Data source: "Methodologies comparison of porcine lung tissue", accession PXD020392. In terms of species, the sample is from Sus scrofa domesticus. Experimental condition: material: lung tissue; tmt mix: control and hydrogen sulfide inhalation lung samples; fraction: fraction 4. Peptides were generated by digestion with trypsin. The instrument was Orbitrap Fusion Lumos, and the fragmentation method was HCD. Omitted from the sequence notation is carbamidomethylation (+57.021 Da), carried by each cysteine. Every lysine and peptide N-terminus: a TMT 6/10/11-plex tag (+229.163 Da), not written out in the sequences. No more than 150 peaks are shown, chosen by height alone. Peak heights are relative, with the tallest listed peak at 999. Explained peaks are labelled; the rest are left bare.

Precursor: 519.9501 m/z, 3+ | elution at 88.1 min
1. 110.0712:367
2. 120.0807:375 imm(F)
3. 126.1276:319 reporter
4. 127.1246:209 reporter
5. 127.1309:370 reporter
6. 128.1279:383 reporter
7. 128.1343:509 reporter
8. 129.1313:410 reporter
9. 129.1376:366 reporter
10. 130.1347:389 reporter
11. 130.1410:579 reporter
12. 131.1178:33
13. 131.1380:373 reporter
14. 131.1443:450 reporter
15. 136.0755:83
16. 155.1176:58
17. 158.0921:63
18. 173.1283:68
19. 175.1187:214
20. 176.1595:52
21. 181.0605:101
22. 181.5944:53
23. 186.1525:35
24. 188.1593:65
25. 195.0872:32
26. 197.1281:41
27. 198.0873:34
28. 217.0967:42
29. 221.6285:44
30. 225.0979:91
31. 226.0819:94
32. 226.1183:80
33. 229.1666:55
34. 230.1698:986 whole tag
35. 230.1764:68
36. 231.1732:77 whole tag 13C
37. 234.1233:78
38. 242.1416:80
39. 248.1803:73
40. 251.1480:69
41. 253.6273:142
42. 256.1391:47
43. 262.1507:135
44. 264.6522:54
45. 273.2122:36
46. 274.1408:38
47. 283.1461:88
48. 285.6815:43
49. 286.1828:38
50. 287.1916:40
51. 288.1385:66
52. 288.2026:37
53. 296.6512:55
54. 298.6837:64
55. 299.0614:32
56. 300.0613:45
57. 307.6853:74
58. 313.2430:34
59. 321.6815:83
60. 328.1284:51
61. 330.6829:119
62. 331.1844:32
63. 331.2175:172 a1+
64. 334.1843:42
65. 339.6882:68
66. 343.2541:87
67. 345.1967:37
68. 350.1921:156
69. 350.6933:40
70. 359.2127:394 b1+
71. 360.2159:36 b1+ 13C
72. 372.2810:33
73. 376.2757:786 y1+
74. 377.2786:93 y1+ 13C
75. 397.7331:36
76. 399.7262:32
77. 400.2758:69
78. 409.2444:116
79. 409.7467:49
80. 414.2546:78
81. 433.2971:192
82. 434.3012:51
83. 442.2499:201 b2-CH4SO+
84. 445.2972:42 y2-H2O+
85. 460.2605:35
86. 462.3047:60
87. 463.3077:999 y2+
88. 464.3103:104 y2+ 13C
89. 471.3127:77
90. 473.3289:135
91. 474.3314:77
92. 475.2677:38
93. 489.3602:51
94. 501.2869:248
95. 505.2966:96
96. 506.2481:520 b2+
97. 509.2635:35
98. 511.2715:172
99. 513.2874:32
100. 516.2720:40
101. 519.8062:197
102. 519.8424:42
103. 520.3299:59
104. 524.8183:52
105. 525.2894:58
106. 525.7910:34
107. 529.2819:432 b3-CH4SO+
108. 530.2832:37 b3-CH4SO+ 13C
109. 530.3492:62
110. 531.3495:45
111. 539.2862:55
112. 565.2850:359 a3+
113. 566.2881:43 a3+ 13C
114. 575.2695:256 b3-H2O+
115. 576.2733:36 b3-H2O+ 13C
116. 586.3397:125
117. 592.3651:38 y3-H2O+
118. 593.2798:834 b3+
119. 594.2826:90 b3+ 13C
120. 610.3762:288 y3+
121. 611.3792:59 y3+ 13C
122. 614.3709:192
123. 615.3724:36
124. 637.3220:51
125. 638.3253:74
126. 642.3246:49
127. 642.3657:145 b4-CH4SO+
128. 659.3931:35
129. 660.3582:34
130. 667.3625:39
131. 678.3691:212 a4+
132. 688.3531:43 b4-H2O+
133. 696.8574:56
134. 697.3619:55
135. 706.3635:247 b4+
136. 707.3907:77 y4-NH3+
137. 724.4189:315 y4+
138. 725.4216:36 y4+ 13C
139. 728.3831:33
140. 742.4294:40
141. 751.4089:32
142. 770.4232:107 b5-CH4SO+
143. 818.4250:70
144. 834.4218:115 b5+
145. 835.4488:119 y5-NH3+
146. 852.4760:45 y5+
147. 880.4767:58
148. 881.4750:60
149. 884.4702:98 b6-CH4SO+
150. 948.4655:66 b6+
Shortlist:
1. EM[+15.9949]SIQNFSK (confidence 0.99)
PTMs: oxidation on M2
Chemical formula: C62[13C]8H114N14[15N]2O21S
Theoretical neutral mass: 1556.8274 Da
Intensity explained: 65%
Backbone bonds with an ion: 8 of 8
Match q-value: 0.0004
Precursor neutral mass: 1556.828 Da